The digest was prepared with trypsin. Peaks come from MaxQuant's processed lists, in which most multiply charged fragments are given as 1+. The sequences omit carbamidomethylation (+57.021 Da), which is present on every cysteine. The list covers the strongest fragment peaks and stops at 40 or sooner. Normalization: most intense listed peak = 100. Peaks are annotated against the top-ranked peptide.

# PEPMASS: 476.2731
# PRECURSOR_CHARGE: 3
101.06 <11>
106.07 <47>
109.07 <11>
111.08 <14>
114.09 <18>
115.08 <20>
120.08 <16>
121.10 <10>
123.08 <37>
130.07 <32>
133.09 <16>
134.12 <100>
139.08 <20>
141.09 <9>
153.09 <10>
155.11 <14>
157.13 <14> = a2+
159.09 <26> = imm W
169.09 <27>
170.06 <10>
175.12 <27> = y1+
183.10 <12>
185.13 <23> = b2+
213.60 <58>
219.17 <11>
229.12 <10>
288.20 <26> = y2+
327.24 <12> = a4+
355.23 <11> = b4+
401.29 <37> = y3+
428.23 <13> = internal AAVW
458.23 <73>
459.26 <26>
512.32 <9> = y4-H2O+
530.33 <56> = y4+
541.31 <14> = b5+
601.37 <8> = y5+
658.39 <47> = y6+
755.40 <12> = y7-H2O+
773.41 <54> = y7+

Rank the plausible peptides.
IAAVWLDGAELLR, 85%; IAAVWLDGAEILR, 10%
Mass alone cannot separate the I and L versions.

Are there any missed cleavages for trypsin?
No site was missed.

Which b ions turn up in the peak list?
b2, b4 and b5.

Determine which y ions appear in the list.
y1, y2, y3, y4, y5, y6 and y7.

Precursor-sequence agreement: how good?
Calculated m/z 476.2733 implies an error of -0.4 ppm.